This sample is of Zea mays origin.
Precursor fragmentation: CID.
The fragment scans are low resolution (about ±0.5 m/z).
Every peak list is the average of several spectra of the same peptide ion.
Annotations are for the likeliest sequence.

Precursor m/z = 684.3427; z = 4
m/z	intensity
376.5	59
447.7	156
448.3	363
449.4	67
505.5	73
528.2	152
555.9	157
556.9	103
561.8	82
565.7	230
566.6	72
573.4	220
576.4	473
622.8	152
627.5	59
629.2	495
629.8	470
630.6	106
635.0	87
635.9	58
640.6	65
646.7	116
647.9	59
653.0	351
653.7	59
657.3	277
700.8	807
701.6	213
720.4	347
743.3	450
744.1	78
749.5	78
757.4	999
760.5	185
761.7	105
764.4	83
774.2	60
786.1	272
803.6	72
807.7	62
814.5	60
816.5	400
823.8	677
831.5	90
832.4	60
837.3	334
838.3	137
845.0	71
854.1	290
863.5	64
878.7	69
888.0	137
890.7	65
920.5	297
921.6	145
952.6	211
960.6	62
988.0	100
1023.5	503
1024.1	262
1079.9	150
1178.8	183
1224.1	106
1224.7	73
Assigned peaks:
| m/z | ion |
|---|---|
| 448.3 | y3 +C(+57.02)IR |
| 576.4 | y4 +Q |
| 760.5 | y6 +AL |
| 831.5 | y7 +A |
| 960.6 | y8 +E |
| 803.6 | b5 |
| 573.4 | b9^2 |
| 629.8 | b10^2 +L |
| 700.8 | b12^2 +AA |
| 757.4 | b13^2 +L |
| 837.3 | b14^2 +C(+57.02) |
| 888.0 | b15^2 +T |
| 952.6 | b16^2 +E |
| 988.0 | b17^2 +A |
| 1023.5 | b18^2 +A |
| 1079.9 | b19^2 +L |
| 1224.1 | b21^2 +QC(+57.02) |
| 814.5 | y7-NH3 |
| 449.4 | y3+i |
| 832.4 | y7+i |
Ranked matches:
1. (+229.16)-DTHGYVGADLAALC(+57.02)TEAALQC(+57.02)IR, 0.99
PTMs: a TMT 6/10/11-plex tag on the N-terminus, carbamidomethylation on C14 and carbamidomethylation on C21
Calculated mass: 2733.3417 Da
Matched intensity: 42%
Backbone bonds with an ion: 13 of 22